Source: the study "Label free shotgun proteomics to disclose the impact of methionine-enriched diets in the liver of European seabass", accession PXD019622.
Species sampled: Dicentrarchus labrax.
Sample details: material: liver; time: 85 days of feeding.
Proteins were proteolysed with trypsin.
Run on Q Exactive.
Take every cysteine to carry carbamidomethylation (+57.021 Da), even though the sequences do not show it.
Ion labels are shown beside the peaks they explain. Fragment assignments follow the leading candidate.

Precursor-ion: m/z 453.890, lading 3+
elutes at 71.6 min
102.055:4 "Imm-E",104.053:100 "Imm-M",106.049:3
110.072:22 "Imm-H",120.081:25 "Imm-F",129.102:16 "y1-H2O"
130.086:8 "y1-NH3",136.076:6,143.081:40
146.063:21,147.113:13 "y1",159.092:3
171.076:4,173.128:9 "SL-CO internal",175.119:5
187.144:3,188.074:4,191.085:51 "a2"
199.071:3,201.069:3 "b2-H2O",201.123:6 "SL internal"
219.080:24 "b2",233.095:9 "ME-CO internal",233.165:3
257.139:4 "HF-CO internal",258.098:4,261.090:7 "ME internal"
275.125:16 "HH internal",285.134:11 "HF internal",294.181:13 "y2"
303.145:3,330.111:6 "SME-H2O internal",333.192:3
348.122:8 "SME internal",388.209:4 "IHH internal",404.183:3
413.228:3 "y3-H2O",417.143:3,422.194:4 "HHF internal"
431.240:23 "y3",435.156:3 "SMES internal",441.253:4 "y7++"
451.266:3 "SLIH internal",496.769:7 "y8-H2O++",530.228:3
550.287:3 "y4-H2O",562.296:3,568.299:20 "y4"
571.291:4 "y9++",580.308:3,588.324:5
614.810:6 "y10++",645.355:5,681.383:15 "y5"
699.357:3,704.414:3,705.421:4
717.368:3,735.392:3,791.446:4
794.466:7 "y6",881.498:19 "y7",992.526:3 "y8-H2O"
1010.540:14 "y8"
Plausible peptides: {"MSMESLIHHFK": 0.99}
Formula: C60H94N16O16S2
Intensity explained: 77%
Backbone bonds with an ion: 10 of 10
Source protein: NADH dehydrogenase [ubiquinone] iron-sulfur protein 2, mitochondrial (ndufs2, A0A8C4IM07)
Residues: 376-386
Taxon: Dicentrarchus labrax
Precursor neutral mass: 1358.648 Da